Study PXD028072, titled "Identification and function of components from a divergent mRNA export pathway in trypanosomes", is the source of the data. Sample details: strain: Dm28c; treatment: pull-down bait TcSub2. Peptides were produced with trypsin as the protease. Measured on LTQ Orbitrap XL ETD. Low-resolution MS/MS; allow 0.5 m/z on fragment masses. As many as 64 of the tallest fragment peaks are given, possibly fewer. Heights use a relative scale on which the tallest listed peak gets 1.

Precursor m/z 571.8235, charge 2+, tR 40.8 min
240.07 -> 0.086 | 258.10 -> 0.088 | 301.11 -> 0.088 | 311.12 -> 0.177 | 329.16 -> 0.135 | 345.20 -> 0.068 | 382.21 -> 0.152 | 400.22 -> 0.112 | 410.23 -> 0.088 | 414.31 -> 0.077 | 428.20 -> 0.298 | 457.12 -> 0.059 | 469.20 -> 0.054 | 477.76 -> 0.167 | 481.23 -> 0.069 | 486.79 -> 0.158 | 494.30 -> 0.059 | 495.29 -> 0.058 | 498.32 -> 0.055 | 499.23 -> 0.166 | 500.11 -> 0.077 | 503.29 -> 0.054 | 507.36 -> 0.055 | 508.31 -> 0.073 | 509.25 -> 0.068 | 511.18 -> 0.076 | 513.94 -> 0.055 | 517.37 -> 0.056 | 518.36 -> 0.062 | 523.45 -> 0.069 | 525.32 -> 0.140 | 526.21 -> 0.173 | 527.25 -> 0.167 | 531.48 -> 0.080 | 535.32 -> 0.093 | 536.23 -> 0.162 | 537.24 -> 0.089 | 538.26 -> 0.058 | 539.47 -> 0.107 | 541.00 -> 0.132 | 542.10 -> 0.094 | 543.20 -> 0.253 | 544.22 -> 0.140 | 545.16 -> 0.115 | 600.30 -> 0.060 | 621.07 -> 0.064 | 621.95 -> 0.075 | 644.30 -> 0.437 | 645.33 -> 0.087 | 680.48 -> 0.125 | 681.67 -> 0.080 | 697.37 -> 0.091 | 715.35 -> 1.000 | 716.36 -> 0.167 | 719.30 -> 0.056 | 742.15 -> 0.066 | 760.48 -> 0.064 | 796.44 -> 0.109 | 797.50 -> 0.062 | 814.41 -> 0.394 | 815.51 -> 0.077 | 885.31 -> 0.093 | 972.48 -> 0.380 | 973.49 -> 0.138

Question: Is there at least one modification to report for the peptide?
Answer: Yes, the following: formylation on T8.

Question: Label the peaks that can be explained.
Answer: 301.11 [y3 +GPK], 414.31 [y4 +L], 543.20 [y5 +T[Formyl]], 644.30 [y6 +T], 715.35 [y7 +A], 814.41 [y8 +V], 885.31 [y9 +A], 972.48 [y10 +S], 486.79 [y10^2], 536.23 [y11^2 +V], 258.10 [b3 +AVS], 329.16 [b4 +A], 428.20 [b5 +V], 499.23 [b6 +A], 600.30 [b7 +T], 526.21 [y5-NH3], 697.37 [y7-H2O], 796.44 [y8-H2O], 240.07 [b3-H2O], 311.12 [b4-H2O], 410.23 [b5-H2O], 481.23 [b6-H2O], 400.22 [a5], 645.33 [y6 M+1], 716.36 [y7 M+1], 797.50 [y8-H2O M+1], 815.51 [y8 M+1], 973.49 [y10 M+1]

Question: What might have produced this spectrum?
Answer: AVSAVATT[Formyl]LGPK
Certainty: 90%

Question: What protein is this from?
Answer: Chaperonin HSP60, mitochondrial (HSP60, Q95046), residues 30 to 41 (not unique: other genes encoding it, 16).